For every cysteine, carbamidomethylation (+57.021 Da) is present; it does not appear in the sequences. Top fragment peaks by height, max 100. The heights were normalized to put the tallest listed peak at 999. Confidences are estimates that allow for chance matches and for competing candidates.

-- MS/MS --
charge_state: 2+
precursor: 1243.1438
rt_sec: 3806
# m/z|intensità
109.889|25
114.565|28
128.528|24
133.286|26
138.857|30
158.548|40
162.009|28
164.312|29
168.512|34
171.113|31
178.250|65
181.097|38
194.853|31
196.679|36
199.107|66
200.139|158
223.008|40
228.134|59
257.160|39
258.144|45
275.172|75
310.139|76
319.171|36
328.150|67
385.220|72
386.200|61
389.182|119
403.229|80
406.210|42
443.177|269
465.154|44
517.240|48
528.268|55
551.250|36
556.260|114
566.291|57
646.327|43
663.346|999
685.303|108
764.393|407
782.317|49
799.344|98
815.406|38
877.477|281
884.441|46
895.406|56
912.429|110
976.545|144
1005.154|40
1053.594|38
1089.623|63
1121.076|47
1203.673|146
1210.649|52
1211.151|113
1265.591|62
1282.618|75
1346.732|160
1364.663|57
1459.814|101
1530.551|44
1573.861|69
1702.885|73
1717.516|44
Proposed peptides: {"NIPTEDLENLE[+14.0157]NLVLTPYQQK": 0.90}
PTMs: methylation on E11; Error: -0.7 ppm; Intensity explained: 78%; Cleavages seen: 14 of 20; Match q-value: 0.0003; Residues the ladder does not order: N1-I2, P3-L7, Q20-K21
Matched peaks: 171.113 [internal PT-28], 181.097 [internal PT-18], 199.107 [internal PT], 200.139 [a2], 228.134 [b2], 257.160 [y2-18], 258.144 [y2-17], 275.172 [y2], 310.139 [internal PTE-18], 328.150 [internal PTE], 385.220 [y3-18], 386.200 [y3-17], 389.182 [internal PYQ], 403.229 [y3], 443.177 [internal PTED], 517.240 [internal PYQQ], 556.260 [internal PTEDL], 566.291 [y4], 663.346 [y5], 685.303 [internal PTEDLE], 764.393 [y6], 877.477 [y7], 884.441 [a8], 895.406 [b8-17], 912.429 [b8], 976.545 [y8], 1089.623 [y9], 1121.076 [y19-17(2+)], 1203.673 [y10], 1265.591 [b11-17], 1282.618 [b11], 1346.732 [y11], 1459.814 [y12], 1573.861 [y13], 1702.885 [y14]

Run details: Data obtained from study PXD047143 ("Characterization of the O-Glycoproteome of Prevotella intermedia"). The sample was sourced from Prevotella intermedia ATCC 25611 = DSM 20706. Sample details: strain: ATCC 25611. Proteins were subjected to digestion with trypsin. Measured on Orbitrap Fusion Lumos.